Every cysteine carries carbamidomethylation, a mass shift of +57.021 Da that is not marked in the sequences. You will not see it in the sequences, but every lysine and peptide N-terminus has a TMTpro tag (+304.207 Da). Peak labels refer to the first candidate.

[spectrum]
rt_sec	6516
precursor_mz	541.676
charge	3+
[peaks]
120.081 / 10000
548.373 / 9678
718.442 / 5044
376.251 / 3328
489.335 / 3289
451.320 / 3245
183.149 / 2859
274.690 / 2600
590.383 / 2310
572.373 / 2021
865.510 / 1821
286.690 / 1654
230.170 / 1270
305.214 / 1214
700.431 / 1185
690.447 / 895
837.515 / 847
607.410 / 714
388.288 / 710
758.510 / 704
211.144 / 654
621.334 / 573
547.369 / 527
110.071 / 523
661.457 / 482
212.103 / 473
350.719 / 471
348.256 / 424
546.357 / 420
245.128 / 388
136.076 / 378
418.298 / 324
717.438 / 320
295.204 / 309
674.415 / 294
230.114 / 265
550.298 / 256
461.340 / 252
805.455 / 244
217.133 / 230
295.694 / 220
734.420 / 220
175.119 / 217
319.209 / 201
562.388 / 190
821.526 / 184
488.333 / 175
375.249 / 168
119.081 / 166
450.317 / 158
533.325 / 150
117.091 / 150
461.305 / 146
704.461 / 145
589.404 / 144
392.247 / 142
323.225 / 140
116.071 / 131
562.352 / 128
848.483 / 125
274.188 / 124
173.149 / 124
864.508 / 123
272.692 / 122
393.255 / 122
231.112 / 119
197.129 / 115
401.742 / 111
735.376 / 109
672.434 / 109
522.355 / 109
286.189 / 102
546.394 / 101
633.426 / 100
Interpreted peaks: 120.081 is imm F; 183.149 is int. PL-CO; 211.144 is int. PL; 212.103 is int. TQ-H2O; 217.133 is int. FP-CO; 230.114 is int. TQ; 245.128 is int. FP; 274.690 is y2++; 305.214 is whole tag; 348.256 is a1; 376.251 is b1; 451.320 is y1; 461.340 is a2; 489.335 is b2; 548.373 is y2; 562.388 is a3; 572.373 is b3-H2O; 590.383 is b3; 661.457 is y3; 690.447 is a4; 700.431 is b4-H2O; 718.442 is b4; 758.510 is y4; 837.515 is a5; 848.483 is b5-NH3; 865.510 is b5
Top candidate: ALTQFPLPK
P(correct): 99%
Chemical formula: C65[13C]14H129N13[15N]4O18
Monoisotopic mass: 1622.0053 Da
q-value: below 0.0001
Species: Homo sapiens
Measured neutral mass: 1622.006 Da
Stretches of unproven order: none

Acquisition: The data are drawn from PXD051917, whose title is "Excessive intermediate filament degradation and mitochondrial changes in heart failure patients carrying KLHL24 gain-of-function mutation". Organism(s): Homo sapiens. Protease: trypsin. Acquisition details: instrument Orbitrap Exploris 480, fragmentation HCD.